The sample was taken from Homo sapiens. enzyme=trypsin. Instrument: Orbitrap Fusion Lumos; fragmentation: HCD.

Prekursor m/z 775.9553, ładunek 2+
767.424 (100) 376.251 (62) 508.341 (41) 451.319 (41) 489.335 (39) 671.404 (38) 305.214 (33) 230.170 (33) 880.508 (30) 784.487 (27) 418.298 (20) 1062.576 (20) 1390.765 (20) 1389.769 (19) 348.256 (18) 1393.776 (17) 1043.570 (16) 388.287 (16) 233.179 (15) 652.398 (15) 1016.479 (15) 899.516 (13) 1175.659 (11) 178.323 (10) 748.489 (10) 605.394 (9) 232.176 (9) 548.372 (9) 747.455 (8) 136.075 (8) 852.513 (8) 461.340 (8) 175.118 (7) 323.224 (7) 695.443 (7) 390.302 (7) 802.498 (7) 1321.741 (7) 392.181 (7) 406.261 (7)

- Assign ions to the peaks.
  {"451.319": "y1 +K(tmtpro)", "508.341": "y2 +G", "671.404": "y3 +Y", "784.487": "y4 +I", "899.516": "y5 +D", "1062.576": "y6 +Y", "1175.659": "y7 +I", "376.251": "b1 +(tmtpro)-A", "489.335": "b2 +I", "652.398": "b3 +Y", "767.424": "b4 +D", "880.508": "b5 +I", "1043.570": "b6 +Y", "348.256": "a1", "461.340": "a2", "852.513": "a5", "392.181": "int. IYD", "136.075": "immonium Y", "305.214": "whole tag"}

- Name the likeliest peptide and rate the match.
  (tmtpro)-AIYDIYGK(tmtpro)
ID confidence: 99%
Alternative assignments: nothing close

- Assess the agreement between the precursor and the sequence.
  With a calculated m/z of 775.9573, the error comes to -2.6 ppm.

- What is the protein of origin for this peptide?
  DnaJ homolog subfamily C member 11 (DNAJC11, Q9NVH1), residues 76 to 83.

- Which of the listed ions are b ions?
  b1, b2, b3, b4, b5 and b6.

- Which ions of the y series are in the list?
  y1, y2, y3, y4, y5, y6 and y7.